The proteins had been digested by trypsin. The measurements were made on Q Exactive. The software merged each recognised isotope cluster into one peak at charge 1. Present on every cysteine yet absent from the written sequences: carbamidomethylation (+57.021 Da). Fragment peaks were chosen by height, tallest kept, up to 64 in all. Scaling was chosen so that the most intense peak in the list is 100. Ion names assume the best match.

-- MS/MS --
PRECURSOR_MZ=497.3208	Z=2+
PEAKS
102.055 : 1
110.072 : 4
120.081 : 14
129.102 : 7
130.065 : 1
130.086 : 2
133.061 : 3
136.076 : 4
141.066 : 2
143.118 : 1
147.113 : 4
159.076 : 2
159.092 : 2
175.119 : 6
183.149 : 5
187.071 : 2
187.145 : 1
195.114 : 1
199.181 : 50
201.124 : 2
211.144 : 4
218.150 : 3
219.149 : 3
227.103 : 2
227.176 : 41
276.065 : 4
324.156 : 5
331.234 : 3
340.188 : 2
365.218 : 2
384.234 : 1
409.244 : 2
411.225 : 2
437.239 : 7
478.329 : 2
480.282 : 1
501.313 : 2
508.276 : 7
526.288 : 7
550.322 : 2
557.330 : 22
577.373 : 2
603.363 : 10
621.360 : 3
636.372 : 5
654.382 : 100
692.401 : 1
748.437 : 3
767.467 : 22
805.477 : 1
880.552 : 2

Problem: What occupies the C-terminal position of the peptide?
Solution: It is lysine (K).

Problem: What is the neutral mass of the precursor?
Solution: That works out to 992.627 Da: (m/z − 1.00728) × 2.

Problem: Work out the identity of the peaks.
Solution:
y(1): 147.113
y(2): 218.150
y(3): 331.234
y(5): 557.330
y(6): 654.382
y(7): 767.467
y(7)^2: 384.234
y(8): 880.552
b(2): 227.176
y(1)-H2O: 129.102
y(1)-NH3: 130.086
y(2)-NH3: 201.124
y(6)-H2O: 636.372
a(2): 199.181
LP-CO internal: 183.149
PP internal: 195.114
LP internal: 211.144
PE internal: 227.103
PPE internal: 324.156
PEL internal: 340.188
PELA internal: 411.225
LPPE internal: 437.239
PPELA internal: 508.276
immonium E: 102.055

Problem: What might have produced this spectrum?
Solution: LLLPPELAK [0.99]

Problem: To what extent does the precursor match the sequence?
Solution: Using the theoretical m/z of 497.3208, one obtains an error of 0.0 ppm.

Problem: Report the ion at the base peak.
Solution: m/z 654.382 is identified as y(6), representing the last 6 residues (PPELAK), charge 1+.

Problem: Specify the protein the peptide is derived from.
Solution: Histone H2B (Tb11.02.5250, Q384T0), residues 110 to 118.

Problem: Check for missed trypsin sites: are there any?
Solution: No.